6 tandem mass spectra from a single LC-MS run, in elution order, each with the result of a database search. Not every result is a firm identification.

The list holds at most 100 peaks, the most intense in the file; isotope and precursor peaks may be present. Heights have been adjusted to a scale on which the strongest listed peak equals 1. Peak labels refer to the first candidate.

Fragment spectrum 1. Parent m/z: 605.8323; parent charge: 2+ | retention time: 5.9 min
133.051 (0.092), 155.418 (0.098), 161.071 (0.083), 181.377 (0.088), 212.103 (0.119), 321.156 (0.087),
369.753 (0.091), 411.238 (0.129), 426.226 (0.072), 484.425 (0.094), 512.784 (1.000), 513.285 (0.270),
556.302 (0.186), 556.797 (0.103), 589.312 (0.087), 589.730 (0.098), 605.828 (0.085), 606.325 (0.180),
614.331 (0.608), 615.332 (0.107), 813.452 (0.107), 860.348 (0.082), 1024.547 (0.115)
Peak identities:
y2 321.156
y5 614.331
y7 813.452
y9 1024.547
y9²⁺ 512.784
y10²⁺ 556.302
prec²⁺ 605.828
internal PN 212.103
y9²⁺ iso1 513.285
y5 iso1 615.332
Proposed peptide: VSPNAKPPVC(pam)K, 75% or none of these, 25%

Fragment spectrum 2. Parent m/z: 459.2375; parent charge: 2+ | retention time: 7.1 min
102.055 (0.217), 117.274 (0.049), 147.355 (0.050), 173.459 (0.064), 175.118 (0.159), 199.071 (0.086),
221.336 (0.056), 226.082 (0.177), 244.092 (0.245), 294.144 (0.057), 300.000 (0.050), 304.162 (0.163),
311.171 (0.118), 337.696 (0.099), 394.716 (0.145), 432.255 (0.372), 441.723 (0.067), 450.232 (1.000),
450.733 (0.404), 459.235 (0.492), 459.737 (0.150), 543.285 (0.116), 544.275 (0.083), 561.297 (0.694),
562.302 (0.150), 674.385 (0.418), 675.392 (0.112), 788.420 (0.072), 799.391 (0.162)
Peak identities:
y1 175.118
y2 304.162
y3 432.255
y4 561.297
y5 674.385
y5²⁺ 337.696
y6 788.420
y6²⁺ 394.716
b2 244.092
y4-H2O 543.285
y4-NH3 544.275
b2-H2O 226.082
a1 102.055
prec-H2O²⁺ 450.232
prec²⁺ 459.235
prec-H2O²⁺ iso1 450.733
prec²⁺ iso1 459.737
y4 iso1 562.302
y5 iso1 675.392
Proposed peptide: ENIEKER, 99%
Modifications: none; Chemical formula: C37H64N12O15; Protein match: Rubrerythrin family protein (CPZ25_011190, A0A4P9C8N2); Order not shown by the fragments: none

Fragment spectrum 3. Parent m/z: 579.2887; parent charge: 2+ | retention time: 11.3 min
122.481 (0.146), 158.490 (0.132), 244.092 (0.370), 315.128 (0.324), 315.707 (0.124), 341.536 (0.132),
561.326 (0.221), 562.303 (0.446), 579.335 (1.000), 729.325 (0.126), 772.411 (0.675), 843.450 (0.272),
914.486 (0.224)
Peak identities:
y6 772.411
y7 843.450
y8 914.486
b2 244.092
b3 315.128
Proposed peptide: NEAAPINC(pam)VR, 35% or none of these, 65%

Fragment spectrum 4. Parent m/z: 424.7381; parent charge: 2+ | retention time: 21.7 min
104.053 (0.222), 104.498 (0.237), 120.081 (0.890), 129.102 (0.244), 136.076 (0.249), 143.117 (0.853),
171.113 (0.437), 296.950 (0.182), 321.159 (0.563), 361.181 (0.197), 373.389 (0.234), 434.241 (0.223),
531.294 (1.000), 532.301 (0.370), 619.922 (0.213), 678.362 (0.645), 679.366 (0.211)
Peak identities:
y2 321.159
y3 434.241
y4 531.294
y5 678.362
b2 171.113
y1-H2O 129.102
a2 143.117
imm(F) 120.081
y4 iso1 532.301
y5 iso1 679.366
Proposed peptide: AVFPLC(pam)K, 75% or none of these, 25%

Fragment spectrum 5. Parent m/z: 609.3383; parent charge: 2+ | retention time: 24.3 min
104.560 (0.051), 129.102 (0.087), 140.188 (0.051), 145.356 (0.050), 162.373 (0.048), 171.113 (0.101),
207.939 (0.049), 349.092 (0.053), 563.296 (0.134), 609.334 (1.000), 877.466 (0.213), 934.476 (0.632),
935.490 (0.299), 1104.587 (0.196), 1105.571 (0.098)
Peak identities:
y4 563.296
y9 934.476
y11 1104.587
b2 171.113
prec²⁺ 609.334
Proposed peptide: IGIGGGSIC(pam)ITR, 35% or none of these, 65%

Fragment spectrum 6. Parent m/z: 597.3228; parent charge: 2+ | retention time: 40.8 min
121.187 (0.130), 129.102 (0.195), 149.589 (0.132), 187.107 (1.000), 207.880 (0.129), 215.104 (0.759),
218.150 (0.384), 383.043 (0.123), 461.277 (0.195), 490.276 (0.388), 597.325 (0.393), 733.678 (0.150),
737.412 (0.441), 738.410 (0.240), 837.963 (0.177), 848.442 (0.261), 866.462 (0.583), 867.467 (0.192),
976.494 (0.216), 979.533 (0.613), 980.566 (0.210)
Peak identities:
y2 218.150
y4 461.277
y6 737.412
y7 866.462
y8 979.533
y8²⁺ 490.276
b2 215.104
b8 976.494
y1-H2O 129.102
y7-H2O 848.442
a2 187.107
prec²⁺ 597.325
y6 iso1 738.410
y7 iso1 867.467
Proposed peptide: DVLEYLKDAK, 99%
Modifications: none; Chemical formula: C54H88N12O18; Protein match: 5,10-methylenetetrahydrofolate reductase (CPZ25_011930, A0A4P9C970); Order not shown by the fragments: D1-V2, Y5-L6, K7-D8, A9-K10

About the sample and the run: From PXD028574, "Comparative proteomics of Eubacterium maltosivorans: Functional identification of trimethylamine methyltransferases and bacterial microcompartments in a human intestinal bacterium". In terms of species, the sample is from Eubacterium maltosivorans. Sample conditions: material: cells; medium: basal medium with 2.5 g/L peptone and 2.5 g/L yeast extract; time: late exponential phase. Protease used: trypsin. How were the spectra acquired? On Orbitrap Exploris 480, using HCD.